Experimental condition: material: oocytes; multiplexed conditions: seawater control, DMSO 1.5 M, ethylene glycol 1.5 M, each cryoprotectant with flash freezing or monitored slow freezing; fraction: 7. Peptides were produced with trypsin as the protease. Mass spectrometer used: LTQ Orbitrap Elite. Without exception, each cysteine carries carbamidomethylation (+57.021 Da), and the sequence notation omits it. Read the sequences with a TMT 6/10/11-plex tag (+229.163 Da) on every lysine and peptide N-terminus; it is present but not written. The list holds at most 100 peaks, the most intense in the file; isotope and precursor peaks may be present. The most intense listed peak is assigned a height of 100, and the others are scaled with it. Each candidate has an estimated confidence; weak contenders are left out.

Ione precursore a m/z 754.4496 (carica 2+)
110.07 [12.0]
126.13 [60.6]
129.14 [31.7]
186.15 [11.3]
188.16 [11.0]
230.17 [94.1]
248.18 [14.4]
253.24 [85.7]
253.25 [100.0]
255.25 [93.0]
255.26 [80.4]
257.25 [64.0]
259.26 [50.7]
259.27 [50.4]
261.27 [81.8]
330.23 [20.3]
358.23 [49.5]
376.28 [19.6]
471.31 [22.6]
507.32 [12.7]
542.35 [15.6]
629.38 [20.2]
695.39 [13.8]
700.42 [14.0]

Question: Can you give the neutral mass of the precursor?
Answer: The value is 1506.885 Da, the product of (m/z − 1.00728) and 2.

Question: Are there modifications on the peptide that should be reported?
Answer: No, there is none to report.

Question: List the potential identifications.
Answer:
  QLASALSTMK, probability 0.99

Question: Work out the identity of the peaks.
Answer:
y1 +K: 376.28
y2 +M: 507.32
y4 +ST: 695.39
b1 +Q: 358.23
b2 +L: 471.31
b3 +A: 542.35
b4 +S: 629.38
b5 +A: 700.42
a1: 330.23
tag ion: 230.17
tag reporter: 126.13
tag reporter: 129.14

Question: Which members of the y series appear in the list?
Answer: y1, y2 and y4.

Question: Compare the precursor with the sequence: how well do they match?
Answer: Against the calculated m/z of 754.4495, the error is +0.1 ppm.

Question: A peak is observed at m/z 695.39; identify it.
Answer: That peak, m/z 695.39, is y4: the last 4 residues (STMK), charge 1+.

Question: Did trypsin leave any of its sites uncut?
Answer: None present.